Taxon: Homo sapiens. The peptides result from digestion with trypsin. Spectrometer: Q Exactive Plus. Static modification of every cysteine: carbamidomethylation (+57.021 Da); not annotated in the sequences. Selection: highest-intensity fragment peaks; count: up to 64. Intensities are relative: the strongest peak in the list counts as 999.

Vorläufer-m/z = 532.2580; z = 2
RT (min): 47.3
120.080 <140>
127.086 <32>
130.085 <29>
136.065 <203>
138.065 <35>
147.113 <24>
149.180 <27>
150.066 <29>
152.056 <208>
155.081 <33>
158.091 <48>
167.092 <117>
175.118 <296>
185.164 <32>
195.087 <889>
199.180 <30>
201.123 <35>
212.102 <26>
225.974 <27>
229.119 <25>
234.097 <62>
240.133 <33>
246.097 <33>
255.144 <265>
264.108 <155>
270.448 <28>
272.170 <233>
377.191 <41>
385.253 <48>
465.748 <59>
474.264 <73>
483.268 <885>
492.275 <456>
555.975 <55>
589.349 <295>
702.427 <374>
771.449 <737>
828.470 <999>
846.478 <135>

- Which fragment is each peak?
  y1 +R at 175.118 | y2 +P at 272.170 | y3 +L at 385.253 | y5 +GF at 589.349 | y6 +L at 702.427 | b2 +HG at 195.087 | y1-NH3 at 158.091 | y2-NH3 at 255.144 | y7-H3PO4 at 771.449 | y8-H3PO4 at 828.470 | b3-H3PO4 at 264.108 | b4-H3PO4 at 377.191 | a2 at 167.092 | precursor-H3PO4^2+ at 483.268 | F immonium at 120.080

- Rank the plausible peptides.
  HGS[+79.9663]LGFLPR
Chance of being right: 0.99